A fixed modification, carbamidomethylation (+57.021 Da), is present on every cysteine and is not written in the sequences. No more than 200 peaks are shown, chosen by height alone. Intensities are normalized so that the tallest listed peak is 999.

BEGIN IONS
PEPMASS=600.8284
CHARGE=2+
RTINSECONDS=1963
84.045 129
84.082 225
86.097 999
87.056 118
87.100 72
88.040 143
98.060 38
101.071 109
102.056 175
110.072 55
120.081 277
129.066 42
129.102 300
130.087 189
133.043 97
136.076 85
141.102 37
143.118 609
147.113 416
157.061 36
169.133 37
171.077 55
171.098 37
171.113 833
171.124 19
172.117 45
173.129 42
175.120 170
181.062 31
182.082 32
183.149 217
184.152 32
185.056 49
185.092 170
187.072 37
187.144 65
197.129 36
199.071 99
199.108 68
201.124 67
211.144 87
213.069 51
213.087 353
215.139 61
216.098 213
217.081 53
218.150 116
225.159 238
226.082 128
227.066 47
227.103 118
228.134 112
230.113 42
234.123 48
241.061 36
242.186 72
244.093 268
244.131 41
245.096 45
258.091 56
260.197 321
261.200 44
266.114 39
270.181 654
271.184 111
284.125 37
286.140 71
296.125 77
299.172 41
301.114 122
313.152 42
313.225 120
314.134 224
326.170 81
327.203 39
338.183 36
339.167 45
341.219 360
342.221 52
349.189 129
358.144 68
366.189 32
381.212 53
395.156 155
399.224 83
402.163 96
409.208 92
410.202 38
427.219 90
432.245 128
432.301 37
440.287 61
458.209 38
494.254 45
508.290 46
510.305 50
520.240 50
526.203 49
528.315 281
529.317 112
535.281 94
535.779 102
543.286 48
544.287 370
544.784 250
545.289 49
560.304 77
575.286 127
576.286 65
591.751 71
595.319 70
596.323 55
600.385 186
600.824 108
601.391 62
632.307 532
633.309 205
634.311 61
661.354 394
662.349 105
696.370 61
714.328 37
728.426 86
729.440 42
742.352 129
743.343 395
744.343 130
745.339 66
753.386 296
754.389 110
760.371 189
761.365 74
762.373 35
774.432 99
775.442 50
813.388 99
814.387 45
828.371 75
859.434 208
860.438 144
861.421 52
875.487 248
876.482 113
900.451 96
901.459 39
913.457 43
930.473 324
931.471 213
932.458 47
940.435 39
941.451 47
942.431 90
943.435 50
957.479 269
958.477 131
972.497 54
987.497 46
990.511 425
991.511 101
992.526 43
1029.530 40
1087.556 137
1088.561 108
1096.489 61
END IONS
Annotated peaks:
86.10 Imm-L/I
990.51 y9
147.11 y1
661.35 y6
544.29 y10 2+
260.20 y2
129.10 y1-H2O
544.78 y10 2+ isotope
875.49 y8
84.08 Imm-K-NH3
314.13 internal PDT
183.15 a2
130.09 y1-NH3
88.04 Imm-D
1087.56 y10
84.05 Imm-Q-NH3
432.25 y4
301.11 internal QGD
101.07 Imm-Q
600.82 parent 2+
1088.56 y10 isotope
535.78 y10-NH3 2+
991.51 y9 isotope
774.43 y7
402.16 internal TQGD
535.28 y10-H2O 2+
409.21 b4-H2O
427.22 b4
211.14 b2
399.22 a4
326.17 b3
560.30 y5
296.13 internal PDT-H2O
242.19 y2-H2O
87.10 Imm-L/I isotope
286.14 internal GDL
972.50 y9-H2O
775.44 y7 isotope
545.29 y10 2+ 2nd isotope
543.29 y5-NH3
941.45 b9
261.20 y2 isotope
913.46 a9
184.15 a2 isotope
Assignment: LPDTITQGDLK (prob. 0.99)
Calculated monoisotopic mass: 1199.6398 Da; Measured neutral mass: 1199.642 Da

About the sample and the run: Protein digestion was performed with trypsin. Fragmentation by HCD.